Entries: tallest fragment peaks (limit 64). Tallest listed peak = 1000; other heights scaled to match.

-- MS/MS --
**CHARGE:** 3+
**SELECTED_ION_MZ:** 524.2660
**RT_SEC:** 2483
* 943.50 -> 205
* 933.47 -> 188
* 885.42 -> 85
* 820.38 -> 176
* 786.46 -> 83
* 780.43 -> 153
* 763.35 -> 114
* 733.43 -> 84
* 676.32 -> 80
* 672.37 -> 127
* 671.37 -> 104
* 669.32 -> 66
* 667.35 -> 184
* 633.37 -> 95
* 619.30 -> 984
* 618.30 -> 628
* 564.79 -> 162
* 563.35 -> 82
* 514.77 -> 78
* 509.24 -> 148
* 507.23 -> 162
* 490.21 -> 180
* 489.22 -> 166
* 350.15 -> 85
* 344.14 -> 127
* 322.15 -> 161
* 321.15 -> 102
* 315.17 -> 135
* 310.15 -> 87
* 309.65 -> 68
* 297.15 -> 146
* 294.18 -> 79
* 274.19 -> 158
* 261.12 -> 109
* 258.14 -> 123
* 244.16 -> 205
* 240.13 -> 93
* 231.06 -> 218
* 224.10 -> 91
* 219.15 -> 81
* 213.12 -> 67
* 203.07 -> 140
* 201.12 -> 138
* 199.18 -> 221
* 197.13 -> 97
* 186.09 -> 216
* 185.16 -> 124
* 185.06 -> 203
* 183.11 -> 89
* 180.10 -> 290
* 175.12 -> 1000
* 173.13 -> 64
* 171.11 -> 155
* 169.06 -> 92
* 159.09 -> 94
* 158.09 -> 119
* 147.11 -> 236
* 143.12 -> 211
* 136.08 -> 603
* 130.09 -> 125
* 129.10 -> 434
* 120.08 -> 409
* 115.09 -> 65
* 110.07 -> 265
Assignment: DDLVGQYIGH(cam)TAPK
How sure: 70%
Other contenders: -
Neutral mass: 1569.776 Da
Labelled peaks: {"110.07": "imm H", "129.10": "y1-H2O", "130.09": "y1-NH3", "136.08": "imm Y", "147.11": "y1", "203.07": "a2", "231.06": "b2", "244.16": "y2", "297.15": "y5-NH3++", "344.14": "b3", "564.79": "y10++", "667.35": "y6", "780.43": "y7", "943.50": "y8"}

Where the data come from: The sample was prepared from Phaeodactylum tricornutum. Recorded for this sample: material: cells. Enzyme used for proteolysis: trypsin. MS instrument: Q Exactive Plus.